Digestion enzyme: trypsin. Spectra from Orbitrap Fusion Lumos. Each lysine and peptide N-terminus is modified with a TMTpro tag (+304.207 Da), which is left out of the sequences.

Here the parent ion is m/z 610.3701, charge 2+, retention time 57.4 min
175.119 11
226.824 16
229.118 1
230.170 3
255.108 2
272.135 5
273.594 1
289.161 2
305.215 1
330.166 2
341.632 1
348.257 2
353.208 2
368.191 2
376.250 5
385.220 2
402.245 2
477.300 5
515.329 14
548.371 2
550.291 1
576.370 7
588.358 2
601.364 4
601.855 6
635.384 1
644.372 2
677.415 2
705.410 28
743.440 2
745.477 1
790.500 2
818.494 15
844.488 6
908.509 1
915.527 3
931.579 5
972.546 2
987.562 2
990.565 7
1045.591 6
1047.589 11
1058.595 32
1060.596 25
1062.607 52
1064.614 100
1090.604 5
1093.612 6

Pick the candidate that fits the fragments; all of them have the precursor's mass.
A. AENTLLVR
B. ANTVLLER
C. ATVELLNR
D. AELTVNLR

C; ATVELLNR. Totals of matched b and y ions: 3 for A, 3 for B, 13 for C and 5 for D.

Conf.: 0.99
Ions assigned:
| m/z | ion |
|---|---|
| 705.410 | b(4) |
| 818.494 | b(5) |
| 515.329 | y(4) |
| 175.119 | y(1) |
| 576.370 | b(3) |
| 844.488 | y(7) |
| 601.855 | parent-NH3^2 |
| 376.250 | b(1) |
| 477.300 | b(2) |
| 272.135 | y(2)-NH3 |
| 931.579 | b(6) |
| 601.364 | parent-H2O^2 |
| 348.257 | a(1) |
| 385.220 | y(3)-NH3 |
| 790.500 | a(5) |
| 330.166 | internal-TVE |
| 743.440 | y(6) |
| 402.245 | y(3) |
| 548.371 | a(3) |
| 289.161 | y(2) |
| 677.415 | a(4) |
| 644.372 | y(5) |
| 305.215 | tag ion |